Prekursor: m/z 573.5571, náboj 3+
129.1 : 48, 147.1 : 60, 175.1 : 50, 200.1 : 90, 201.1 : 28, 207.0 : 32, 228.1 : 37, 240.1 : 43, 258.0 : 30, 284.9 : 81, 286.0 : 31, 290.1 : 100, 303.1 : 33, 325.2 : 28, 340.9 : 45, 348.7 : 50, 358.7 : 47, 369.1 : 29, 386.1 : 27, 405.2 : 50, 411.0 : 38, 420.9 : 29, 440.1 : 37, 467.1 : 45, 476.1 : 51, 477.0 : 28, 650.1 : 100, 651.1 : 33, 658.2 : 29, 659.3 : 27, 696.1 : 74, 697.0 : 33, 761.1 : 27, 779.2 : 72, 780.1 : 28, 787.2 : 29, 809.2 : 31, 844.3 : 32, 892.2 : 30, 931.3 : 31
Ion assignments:
147.1	y1 +K
761.1	b5
787.2	b13^2+
129.1	y1-18
258.0	y2-18
Possible identities:
  [Acetyl]-KET[Phospho]LS[Phospho]SAAKS[Phospho]GTEK, 0.15
  [Acetyl]-KET[Phospho]LSS[Phospho]AAKS[Phospho]GTEK, 0.10
The site of the modification is ambiguous.
Observed mass: 1717.649 Da

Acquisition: Sampled organism(s): Mus musculus. Note that the instrument was Orbitrap Fusion Lumos. Fragments were measured at unit resolution, so match them within 0.5 m/z.